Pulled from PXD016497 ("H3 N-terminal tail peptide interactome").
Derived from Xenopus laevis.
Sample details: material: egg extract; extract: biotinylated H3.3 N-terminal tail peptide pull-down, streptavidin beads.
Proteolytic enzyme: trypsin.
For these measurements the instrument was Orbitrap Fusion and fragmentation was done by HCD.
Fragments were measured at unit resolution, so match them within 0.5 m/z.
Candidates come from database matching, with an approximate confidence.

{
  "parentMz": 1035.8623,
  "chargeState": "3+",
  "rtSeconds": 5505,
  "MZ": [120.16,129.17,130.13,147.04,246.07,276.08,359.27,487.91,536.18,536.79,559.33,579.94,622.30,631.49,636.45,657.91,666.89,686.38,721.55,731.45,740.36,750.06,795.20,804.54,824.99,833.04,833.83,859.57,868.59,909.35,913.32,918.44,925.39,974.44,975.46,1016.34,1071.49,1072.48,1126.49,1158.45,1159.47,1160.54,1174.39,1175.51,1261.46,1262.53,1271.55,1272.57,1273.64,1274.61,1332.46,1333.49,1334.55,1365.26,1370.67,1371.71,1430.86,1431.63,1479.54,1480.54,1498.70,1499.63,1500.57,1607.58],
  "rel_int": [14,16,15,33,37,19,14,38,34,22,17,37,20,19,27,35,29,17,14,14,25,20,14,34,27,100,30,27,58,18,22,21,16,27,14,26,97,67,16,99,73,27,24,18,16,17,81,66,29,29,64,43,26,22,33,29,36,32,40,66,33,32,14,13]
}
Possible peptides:
* SGEGMGIRLDSASAFQGAVISPHYDSLLVK (0.99)
Mods: none
Theoretical neutral mass: 3104.5601 Da
Precursor mass error: +1.6 ppm
Intensity explained: 76%
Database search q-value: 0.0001
Precursor neutral mass: 3104.565 Da
Residues the ladder does not order: S1-D10, S11-A12, H23-D25, S26-L27
Ion assignments:
m/z 120.16: imm F
m/z 147.04: y1
m/z 246.07: y2
m/z 359.27: y3
m/z 487.91: y8++
m/z 536.18: y9++
m/z 559.33: y5
m/z 579.94: y10++
m/z 631.49: b13++
m/z 636.45: y11++
m/z 666.89: b14++
m/z 721.55: y13++
m/z 731.45: b15-H2O++
m/z 740.36: b15++
m/z 750.06: y14++
m/z 795.20: b16-H2O++
m/z 804.54: b16++
m/z 833.04: b17++
m/z 868.59: b18++
m/z 909.35: b19-NH3++ or b19-H2O++
m/z 918.44: b19++
m/z 974.44: y8
m/z 975.46: y8 isotope
m/z 1016.34: b10
m/z 1071.49: y9
m/z 1072.48: y9 isotope
m/z 1126.49: b23-NH3++ or b23-H2O++
m/z 1158.45: y10
m/z 1174.39: b12
m/z 1175.51: b12 isotope
m/z 1261.46: b13
m/z 1271.55: y11
m/z 1272.57: y11 isotope
m/z 1332.46: b14
m/z 1333.49: b14 isotope
m/z 1365.26: b27-H2O++
m/z 1370.67: y12
m/z 1371.71: y12 isotope
m/z 1430.86: b28++
m/z 1479.54: b15
m/z 1480.54: b29++
m/z 1498.70: y14
m/z 1499.63: y14 isotope
m/z 1607.58: b16